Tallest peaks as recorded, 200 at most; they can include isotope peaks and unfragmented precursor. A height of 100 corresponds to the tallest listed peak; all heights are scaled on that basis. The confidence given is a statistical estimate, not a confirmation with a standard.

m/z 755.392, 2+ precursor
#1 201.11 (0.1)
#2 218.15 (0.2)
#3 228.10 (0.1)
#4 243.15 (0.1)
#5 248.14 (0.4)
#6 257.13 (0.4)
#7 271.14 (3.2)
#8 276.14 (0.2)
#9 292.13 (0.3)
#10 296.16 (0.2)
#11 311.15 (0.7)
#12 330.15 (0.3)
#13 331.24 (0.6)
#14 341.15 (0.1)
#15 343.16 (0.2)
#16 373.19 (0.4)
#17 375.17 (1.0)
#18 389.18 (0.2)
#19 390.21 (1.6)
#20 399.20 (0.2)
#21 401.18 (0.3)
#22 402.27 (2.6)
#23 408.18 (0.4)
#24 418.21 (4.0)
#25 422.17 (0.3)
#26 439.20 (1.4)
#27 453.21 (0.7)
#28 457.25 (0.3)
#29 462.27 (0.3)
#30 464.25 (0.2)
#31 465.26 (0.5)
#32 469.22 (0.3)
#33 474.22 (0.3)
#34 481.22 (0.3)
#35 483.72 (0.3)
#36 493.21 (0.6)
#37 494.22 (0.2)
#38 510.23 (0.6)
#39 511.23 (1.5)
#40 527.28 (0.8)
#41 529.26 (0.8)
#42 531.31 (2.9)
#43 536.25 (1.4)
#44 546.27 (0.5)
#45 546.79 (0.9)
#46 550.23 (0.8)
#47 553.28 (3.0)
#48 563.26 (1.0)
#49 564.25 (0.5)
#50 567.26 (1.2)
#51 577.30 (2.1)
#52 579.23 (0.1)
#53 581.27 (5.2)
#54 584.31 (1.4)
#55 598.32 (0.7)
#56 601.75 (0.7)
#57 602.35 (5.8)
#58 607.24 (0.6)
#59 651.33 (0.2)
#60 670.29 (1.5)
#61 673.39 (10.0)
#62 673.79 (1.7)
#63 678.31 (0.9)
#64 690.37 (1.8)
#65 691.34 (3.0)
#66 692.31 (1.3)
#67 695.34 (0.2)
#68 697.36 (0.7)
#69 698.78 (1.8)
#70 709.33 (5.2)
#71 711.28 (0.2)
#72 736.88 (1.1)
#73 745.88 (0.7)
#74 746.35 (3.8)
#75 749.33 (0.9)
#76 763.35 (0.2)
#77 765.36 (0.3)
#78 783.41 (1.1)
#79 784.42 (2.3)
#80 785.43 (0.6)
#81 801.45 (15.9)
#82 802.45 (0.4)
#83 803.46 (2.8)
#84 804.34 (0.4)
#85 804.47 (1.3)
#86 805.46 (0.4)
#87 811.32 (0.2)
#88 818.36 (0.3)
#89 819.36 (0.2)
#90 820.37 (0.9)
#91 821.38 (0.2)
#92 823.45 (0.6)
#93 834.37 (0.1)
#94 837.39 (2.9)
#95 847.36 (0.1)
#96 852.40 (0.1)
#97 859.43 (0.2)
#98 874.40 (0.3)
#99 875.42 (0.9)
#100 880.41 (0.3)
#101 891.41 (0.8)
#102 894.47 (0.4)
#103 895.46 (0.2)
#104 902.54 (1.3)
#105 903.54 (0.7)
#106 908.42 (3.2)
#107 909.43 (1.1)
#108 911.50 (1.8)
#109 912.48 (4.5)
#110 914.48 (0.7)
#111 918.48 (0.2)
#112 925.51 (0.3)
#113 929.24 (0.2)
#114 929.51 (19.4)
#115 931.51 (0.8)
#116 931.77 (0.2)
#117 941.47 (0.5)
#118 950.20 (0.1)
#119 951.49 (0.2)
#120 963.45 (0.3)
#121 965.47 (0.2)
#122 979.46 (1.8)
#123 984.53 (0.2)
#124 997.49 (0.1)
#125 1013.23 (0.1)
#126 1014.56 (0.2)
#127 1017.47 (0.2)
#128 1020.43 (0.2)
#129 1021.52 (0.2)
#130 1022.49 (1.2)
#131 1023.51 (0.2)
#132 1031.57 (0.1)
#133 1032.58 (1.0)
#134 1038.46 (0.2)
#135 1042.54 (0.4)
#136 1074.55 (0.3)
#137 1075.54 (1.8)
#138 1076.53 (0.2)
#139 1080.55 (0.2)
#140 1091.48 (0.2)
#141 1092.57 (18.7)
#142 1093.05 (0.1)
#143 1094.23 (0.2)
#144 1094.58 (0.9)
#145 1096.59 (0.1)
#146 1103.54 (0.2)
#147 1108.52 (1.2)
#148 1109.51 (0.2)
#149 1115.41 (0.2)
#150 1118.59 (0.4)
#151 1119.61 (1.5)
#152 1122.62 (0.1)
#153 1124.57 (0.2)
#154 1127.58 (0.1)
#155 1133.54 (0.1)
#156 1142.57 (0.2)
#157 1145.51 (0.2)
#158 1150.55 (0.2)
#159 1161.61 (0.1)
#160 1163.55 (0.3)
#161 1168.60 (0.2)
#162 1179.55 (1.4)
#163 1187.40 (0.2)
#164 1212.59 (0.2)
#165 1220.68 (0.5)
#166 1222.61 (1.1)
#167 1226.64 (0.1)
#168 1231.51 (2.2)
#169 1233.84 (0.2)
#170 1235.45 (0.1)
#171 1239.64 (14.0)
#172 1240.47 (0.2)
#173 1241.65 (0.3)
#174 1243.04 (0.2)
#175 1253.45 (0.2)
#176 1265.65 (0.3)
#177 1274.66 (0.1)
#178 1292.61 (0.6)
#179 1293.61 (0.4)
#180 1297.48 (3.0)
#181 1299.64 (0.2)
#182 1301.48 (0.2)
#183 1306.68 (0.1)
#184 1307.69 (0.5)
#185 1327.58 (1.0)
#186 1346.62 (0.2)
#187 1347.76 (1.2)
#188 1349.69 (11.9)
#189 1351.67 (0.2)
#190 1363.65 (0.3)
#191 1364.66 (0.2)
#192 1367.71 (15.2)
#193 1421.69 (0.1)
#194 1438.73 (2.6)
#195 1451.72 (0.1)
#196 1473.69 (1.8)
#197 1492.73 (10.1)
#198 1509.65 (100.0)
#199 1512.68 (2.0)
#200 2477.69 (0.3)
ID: AAQFYQQAAEALAK (prob. 0.99)
Elemental formula: C68H104N18O21
Calculated mass: 1508.7623 Da
Explained intensity: 48%
Backbone bonds with an ion: 13 of 13
Neutral mass: 1508.769 Da
What each peak is: y2 218.15, a3 243.15, int. QQ 257.13, b3 271.14, int. YQ 292.13, int. AAEA 343.16, a4 390.21, b4-NH3 401.18, y4 402.27, b4 418.21, int. QFY 439.20, y9++ 465.26, int. AQFY 510.23, y5 531.31, y10++ 546.79, a5 553.28, b5-H2O 563.26, b5-NH3 564.25, int. QFYQ 567.26, b5 581.27, y6 602.35, y7 673.39, b6-NH3 692.31, b6 709.33, y8-NH3 784.42, y8-NH3 iso1 785.43, y8 801.45, y8 iso1 802.45, b7-NH3 820.37, b7-NH3 iso1 821.38, b7 837.39, b8-NH3 891.41, b8 908.42, y9-H2O 911.50, y9-NH3 912.48, y9 929.51, b9 979.46, y10-H2O 1074.55, y10-NH3 1075.54, b10-NH3 1091.48, y10 1092.57, b10 1108.52, b11 1179.55, y11-NH3 1222.61, y11 1239.64, b12 1292.61, b12 iso1 1293.61, b13-NH3 1346.62, y12-H2O 1349.69, b13 1363.65, b13 iso1 1364.66, y12 1367.71, y13-NH3 1421.69, y13 1438.73

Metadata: Organism(s): Phytophthora nicotianae. Sample details: material: zoospore flagella membrane fraction; time: zoospore stage; medium: V8 liquid medium, then 2% water agar for 7 days, zoospores released in water; extract: membrane-enriched (Mem-PER), SDS-PAGE gel band in-gel tryptic digest. Enzyme used for proteolysis: trypsin. Instrument of acquisition: timsTOF Pro.